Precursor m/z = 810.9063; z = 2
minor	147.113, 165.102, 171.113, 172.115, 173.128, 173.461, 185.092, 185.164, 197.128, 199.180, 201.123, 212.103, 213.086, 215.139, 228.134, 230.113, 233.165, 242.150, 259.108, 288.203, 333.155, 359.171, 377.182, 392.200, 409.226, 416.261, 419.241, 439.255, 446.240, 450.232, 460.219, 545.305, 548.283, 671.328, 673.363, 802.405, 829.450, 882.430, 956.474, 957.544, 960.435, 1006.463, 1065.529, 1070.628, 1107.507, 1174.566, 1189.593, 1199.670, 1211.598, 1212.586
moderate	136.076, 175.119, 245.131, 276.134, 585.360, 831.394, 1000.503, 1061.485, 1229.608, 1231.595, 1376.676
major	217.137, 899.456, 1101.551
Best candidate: MLFQTTPEQEQLR, probability 99%
Modifications: none | Elemental formula: C70H113N19O23S | Monoisotopic mass: 1619.7977 Da | Explained intensity: 61% | Backbone bonds with an ion: 11 of 12 | Residues whose order the peaks leave open: M1-L2
Peaks accounted for:
ion	m/z
y1+ +R	175.12
y2+ +L	288.20
y3+ +Q	416.26
y4+ +E	545.31
y5+ +Q	673.36
y6+ +E	802.41
y7+ +P	899.46
y7++	450.23
y8+ +T	1000.50
y9+ +T	1101.55
y10+ +Q	1229.61
y11+ +F	1376.68
b2+ +ML	245.13
b3+ +F	392.20
y7-NH3+	882.43
y10-H2O+	1211.60
y10-NH3+	1212.59
a2+	217.14
internal QT-H2O	212.10
internal QT	230.11
internal QL	242.15
internal FQ	276.13
internal FQT-H2O	359.17
internal FQT	377.18

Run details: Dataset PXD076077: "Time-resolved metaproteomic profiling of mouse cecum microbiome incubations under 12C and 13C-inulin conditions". Cecal microbial cells incubated anaerobically at 37 °C in 10-fold diluted Gifu medium with 4 g/l inulin or U-13C-inulin; proteins trypsin-digested; label-free DDA LC-MS/MS on Orbitrap Fusion. Digestion protease: trypsin. Precursors were fragmented using HCD; instrument: Orbitrap Fusion.